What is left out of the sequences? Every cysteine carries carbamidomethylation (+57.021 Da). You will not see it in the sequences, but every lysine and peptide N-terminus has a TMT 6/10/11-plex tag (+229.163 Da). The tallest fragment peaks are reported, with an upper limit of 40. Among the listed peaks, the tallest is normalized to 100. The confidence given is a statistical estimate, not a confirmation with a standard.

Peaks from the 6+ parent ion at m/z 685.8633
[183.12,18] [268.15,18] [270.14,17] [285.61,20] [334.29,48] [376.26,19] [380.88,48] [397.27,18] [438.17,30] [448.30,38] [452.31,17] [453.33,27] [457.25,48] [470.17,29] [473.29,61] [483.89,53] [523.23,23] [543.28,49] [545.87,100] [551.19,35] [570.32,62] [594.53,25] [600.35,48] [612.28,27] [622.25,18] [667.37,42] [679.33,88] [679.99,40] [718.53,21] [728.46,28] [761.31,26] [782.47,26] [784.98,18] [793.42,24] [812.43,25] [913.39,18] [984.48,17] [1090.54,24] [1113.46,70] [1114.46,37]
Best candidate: no peptide assigned
Neutral mass: 4109.136 Da

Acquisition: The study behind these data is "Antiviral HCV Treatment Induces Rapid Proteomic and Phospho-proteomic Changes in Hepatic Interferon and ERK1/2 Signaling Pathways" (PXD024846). Sample organism: Homo sapiens. Sample details: material: liver biopsy; clinical group: chronic hepatitis C virus infection; treatment: before and after direct-acting antiviral therapy mixed in TMT plex. Tandem mass spectra were obtained on Orbitrap Fusion. Fragment tolerance: 0.5 m/z.